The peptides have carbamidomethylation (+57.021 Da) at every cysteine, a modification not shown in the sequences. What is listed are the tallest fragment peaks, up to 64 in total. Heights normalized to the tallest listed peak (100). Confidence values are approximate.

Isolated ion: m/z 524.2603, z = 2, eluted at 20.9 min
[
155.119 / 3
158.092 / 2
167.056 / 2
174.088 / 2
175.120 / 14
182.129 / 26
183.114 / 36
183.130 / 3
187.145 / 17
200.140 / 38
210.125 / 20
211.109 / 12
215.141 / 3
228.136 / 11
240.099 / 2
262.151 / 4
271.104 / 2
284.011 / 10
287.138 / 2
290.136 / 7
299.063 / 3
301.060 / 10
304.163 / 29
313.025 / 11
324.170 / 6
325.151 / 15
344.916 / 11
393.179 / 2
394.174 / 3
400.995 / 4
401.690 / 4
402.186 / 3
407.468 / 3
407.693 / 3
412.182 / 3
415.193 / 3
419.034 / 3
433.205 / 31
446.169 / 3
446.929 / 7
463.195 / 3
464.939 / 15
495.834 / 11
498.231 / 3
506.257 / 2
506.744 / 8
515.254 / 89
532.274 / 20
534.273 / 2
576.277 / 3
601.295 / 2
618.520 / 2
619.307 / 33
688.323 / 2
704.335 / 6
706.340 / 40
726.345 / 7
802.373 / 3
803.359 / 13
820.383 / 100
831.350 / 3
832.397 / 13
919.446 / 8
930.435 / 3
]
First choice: QVNSSVEER
How sure: 99%
Formula: C41H70N14O18
Calculated mass: 1046.4993 Da
Precursor error: +6.5 ppm
Matched intensity: 67%
Residues the ladder does not order: none
Ions assigned: 158.092 is y1-NH3, 175.120 is y1, 200.140 is a2, 210.125 is b2-H2O, 211.109 is b2-NH3, 228.136 is b2, 287.138 is y2-NH3, 304.163 is y2, 324.170 is b3-H2O, 325.151 is b3-NH3, 401.690 is y7-H2O(2+), 402.186 is y7-NH3(2+), 412.182 is b4-NH3, 415.193 is y3-H2O, 433.205 is y3, 498.231 is b5-H2O, 515.254 is precursor-H2O(2+), 532.274 is y4, 601.295 is y5-H2O, 619.307 is y5, 688.323 is y6-H2O, 706.340 is y6, 726.345 is b7-H2O, 802.373 is y7-H2O, 803.359 is y7-NH3, 820.383 is y7, 919.446 is y8

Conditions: Organism: Homo sapiens. The method of fragmentation was HCD.